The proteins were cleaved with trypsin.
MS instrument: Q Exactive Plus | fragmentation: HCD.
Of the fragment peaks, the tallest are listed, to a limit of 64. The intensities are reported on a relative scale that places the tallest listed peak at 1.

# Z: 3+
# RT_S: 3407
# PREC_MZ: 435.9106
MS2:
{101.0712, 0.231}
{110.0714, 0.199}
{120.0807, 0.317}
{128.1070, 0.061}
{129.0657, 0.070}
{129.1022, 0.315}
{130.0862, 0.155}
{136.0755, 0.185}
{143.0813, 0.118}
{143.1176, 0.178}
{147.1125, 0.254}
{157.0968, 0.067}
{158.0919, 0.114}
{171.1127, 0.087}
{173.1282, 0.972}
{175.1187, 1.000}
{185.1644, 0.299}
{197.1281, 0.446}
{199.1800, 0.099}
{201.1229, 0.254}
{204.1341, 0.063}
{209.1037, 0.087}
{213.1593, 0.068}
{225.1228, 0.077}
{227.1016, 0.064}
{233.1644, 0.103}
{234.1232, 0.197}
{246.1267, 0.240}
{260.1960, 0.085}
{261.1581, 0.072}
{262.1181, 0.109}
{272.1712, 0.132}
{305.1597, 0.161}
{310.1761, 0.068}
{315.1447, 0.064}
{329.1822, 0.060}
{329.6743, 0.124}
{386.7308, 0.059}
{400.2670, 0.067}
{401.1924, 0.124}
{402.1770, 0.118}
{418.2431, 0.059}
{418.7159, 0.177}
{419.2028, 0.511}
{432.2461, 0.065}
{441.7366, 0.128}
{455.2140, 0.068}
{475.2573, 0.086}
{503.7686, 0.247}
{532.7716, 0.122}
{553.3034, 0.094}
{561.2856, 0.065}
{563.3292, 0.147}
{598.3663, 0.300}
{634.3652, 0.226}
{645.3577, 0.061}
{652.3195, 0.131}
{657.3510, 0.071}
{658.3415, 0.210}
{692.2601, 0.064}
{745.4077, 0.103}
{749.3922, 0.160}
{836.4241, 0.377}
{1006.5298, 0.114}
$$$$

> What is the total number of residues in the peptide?
A total of 12 residues.

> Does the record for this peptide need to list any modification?
None to report.

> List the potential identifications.
TVVGLSDAYKPR (confidence 0.99)

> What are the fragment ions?
imm Y 136.0755
y(1)-NH3 158.0919
a(2) 173.1282
y(1) 175.1187
b(2) 201.1229
y(2) 272.1712
y(3) 400.2670
y(7)++ 418.7159
y(8)++ 475.2573
y(9)++ 503.7686
y(10)++ 553.3034
y(4) 563.3292
y(5) 634.3652
y(6) 749.3922
y(7) 836.4241
y(9) 1006.5298

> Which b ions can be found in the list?
b2.